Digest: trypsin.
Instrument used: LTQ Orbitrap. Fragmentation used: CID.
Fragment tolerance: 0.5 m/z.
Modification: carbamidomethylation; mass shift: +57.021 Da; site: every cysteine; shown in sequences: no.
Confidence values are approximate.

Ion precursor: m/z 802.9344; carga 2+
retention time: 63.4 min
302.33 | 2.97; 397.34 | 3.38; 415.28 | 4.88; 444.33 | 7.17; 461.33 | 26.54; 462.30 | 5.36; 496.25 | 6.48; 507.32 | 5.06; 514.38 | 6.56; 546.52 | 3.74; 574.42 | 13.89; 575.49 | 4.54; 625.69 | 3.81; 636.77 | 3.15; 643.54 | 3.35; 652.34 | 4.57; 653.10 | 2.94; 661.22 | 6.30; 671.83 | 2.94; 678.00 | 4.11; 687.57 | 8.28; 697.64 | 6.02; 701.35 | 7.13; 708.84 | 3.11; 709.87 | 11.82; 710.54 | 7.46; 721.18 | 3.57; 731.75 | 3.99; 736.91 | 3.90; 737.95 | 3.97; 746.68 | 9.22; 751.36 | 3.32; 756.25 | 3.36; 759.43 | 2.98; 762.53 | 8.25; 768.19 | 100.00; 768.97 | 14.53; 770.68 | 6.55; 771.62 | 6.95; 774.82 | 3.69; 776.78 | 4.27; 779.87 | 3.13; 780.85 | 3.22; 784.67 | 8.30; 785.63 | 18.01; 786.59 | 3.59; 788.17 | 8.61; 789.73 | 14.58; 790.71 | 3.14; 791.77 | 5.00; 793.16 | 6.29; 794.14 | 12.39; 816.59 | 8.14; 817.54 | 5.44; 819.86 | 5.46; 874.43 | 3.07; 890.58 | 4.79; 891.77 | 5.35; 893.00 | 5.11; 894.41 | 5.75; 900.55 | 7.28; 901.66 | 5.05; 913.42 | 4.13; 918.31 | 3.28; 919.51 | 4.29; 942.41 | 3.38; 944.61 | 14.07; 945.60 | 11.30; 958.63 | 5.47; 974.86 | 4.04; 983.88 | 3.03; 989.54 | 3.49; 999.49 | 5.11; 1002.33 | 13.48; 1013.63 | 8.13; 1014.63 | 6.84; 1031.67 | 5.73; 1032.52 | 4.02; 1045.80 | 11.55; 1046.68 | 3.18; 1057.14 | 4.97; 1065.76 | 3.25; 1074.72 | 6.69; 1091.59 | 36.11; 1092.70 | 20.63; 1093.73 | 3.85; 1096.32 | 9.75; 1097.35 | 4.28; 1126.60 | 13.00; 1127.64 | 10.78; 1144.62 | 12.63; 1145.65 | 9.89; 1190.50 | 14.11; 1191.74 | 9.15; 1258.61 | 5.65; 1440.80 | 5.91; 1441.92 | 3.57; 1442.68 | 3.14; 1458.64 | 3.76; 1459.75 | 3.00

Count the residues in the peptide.
A total of 14 residues.

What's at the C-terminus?
Lysine (K)

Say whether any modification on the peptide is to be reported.
Yes, report oxidation on M6.

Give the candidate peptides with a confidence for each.
SVDLVM(ox)QELINTVK
Estimated confidence: confident, 99%

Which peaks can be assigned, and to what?
1091.59 → y9
461.33 → y4
1092.70 → y9+i
944.61 → y8
574.42 → y5
1126.60 → b10-H2O
1144.62 → b10
794.14 → p-H2O²⁺
709.87 → y12²⁺
1145.65 → b10+i
687.57 → y6
816.59 → y7
1013.63 → b9-H2O
900.55 → b8-H2O
444.33 → y4-NH3
514.38 → b5
496.25 → b5-H2O
1440.80 → b13-H2O
1031.67 → b9
1258.61 → b11
817.54 → y7+i
462.30 → y4+i
901.66 → b8-H2O+i
415.28 → b4
575.49 → y5+i
1032.52 → b9+i
397.34 → b4-H2O
302.33 → b3

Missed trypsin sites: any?
There are none.

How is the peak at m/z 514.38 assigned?
The ion b5 gives the peak at m/z 514.38; it corresponds to the first 5 residues (SVDLV), charge 1+.

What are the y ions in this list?
y4, y5, y6, y7, y8, y9 and y12.

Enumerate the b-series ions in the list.
b3, b4, b5, b9, b10 and b11.